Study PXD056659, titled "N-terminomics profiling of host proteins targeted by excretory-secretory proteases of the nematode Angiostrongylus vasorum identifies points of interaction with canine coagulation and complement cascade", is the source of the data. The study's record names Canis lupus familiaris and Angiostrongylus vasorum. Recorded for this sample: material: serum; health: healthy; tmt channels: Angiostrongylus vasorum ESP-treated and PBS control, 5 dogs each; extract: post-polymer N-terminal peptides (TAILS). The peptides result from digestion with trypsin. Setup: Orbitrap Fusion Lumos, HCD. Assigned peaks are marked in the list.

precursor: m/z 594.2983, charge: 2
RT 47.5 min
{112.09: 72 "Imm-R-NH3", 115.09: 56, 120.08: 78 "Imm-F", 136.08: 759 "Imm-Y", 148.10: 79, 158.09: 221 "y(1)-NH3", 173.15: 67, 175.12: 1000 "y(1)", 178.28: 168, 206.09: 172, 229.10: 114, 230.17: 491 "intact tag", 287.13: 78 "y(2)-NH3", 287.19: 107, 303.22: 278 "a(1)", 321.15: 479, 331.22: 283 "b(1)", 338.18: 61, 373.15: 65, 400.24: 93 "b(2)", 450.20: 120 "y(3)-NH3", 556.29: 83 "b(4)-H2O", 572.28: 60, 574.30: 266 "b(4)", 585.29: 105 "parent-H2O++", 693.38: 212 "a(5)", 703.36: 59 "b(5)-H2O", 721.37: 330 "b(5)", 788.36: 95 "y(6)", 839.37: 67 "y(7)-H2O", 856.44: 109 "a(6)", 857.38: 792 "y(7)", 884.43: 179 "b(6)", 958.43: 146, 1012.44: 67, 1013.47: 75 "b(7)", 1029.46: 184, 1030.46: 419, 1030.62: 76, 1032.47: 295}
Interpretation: (tmt)-TS(-h2o)SSFYER
ID confidence: 0.85
Next best: other (prob. 0.15)
Chemical formula: C50[13C]4H79N12[15N]O17
Error: -0.1 ppm
Intensity explained: 69%
Bond coverage: 6 of 7
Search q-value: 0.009
Precursor neutral mass: 1186.582 Da
Residues the ladder does not order: none